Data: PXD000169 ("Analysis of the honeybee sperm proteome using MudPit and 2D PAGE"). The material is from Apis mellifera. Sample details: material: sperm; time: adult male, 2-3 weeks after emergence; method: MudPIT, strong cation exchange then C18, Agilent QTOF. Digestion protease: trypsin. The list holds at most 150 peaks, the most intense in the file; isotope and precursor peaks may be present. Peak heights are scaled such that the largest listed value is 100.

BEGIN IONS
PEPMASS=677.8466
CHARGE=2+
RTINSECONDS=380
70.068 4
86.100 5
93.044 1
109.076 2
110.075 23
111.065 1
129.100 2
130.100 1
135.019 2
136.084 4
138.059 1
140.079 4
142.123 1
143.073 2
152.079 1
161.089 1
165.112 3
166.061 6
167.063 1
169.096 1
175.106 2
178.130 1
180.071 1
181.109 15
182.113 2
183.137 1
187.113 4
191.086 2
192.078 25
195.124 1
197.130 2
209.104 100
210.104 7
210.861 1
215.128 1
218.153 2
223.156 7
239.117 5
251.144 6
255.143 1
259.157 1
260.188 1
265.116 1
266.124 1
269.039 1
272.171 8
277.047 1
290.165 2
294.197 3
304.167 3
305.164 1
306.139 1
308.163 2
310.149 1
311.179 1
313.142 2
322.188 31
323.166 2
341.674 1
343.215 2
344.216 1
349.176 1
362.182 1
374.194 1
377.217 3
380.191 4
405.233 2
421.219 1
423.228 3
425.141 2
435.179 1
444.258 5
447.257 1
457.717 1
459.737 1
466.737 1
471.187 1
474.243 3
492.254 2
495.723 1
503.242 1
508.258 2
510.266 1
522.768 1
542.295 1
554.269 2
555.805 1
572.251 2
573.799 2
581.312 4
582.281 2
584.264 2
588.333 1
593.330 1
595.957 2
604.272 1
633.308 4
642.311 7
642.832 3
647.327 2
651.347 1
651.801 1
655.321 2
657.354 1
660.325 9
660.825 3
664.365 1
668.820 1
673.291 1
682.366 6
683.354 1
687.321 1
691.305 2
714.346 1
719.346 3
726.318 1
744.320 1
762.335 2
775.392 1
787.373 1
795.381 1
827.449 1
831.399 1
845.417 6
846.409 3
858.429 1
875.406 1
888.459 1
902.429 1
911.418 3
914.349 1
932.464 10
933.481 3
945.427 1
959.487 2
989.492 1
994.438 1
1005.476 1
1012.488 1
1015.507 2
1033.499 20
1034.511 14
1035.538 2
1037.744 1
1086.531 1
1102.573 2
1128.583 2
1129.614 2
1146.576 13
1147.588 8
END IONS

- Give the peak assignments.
  272.17 -> y2 +PR; 343.22 -> y3 +A; 444.26 -> y4 +T; 581.31 -> y5 +H; 682.37 -> y6 +T; 341.67 -> y6^2+; 845.42 -> y7 +Y; 932.46 -> y8 +S; 466.74 -> y8^2+; 1033.50 -> y9 +T; 1146.58 -> y10 +L; 573.80 -> y10^2+; 642.31 -> y11^2+ +H; 209.10 -> b2 +AH; 322.19 -> b3 +L; 423.23 -> b4 +T; 510.27 -> b5 +S; 911.42 -> b8 +YTH; 1012.49 -> b9 +T; 255.14 -> y2-NH3; 664.37 -> y6-H2O; 457.72 -> y8-H2O^2+; 1015.51 -> y9-H2O; 508.26 -> y9-H2O^2+; 1128.58 -> y10-H2O; 633.31 -> y11-H2O^2+; 191.09 -> b2-H2O; 304.17 -> b3-H2O; 405.23 -> b4-H2O; 492.25 -> b5-H2O; 655.32 -> b6-H2O; 994.44 -> b9-H2O; 181.11 -> a2; 294.20 -> a3; 668.82 -> parent-H2O^2+; 169.10 -> internal-AP; 239.12 -> internal-TH; 265.12 -> internal-YT; 310.15 -> internal-HTA; 70.07 -> imm P; 182.11 -> a2 13C; 210.10 -> b2 13C; 344.22 -> y3 13C; 846.41 -> y7 13C; 933.48 -> y8 13C; 1034.51 -> y9 13C; 1147.59 -> y10 13C

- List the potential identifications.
  - AHLTSYTHTAPR: 0.99

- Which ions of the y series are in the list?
  y2, y3, y4, y5, y6, y7, y8, y9, y10 and y11.